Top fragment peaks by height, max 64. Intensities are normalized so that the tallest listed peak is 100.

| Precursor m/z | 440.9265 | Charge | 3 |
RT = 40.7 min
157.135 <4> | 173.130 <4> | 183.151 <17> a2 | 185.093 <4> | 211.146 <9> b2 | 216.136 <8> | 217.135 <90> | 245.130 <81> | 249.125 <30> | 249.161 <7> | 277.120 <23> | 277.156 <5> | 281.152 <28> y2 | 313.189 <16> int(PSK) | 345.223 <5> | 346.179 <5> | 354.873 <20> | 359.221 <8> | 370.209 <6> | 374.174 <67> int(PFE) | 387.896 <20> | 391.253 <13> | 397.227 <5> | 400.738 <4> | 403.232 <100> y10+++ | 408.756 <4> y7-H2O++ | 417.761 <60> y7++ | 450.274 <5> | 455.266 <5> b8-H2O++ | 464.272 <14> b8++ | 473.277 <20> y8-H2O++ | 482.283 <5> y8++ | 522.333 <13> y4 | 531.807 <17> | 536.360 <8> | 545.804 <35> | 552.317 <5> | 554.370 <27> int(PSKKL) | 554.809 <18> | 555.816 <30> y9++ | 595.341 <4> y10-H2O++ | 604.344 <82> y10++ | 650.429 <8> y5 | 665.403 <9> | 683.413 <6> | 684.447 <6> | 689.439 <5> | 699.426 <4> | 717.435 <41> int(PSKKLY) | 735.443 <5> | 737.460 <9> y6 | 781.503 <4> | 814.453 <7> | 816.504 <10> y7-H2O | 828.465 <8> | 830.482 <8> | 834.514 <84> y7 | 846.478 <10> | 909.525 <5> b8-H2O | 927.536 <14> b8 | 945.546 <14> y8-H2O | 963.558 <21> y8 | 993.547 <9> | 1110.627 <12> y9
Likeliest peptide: LPFEPSKKLYV 99%
Modified residues: none; Precursor error: +6.6 ppm; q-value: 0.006; Residues the ladder does not order: Y10-V11

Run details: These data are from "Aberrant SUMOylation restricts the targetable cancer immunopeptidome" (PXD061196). Sampled organism(s): Homo sapiens. Cells lysed in 1% CHAPS; HLA-A/B/C complexes immunopurified with W6/32 antibody, peptides eluted with 1% TFA, C18 desalted; nano-LC-MS/MS data-dependent acquisition on Orbitrap, unspecific Byonic search with netMHCpan binding assignment. Experimental condition: strain: Karpas-1106P; material: cells (cell line); health: primary mediastinal large B-cell lymphoma; extract: HLA class-I bound peptides (W6/32 immunopurification). The workflow contained no protease digestion step. These are HCD spectra acquired on Q Exactive.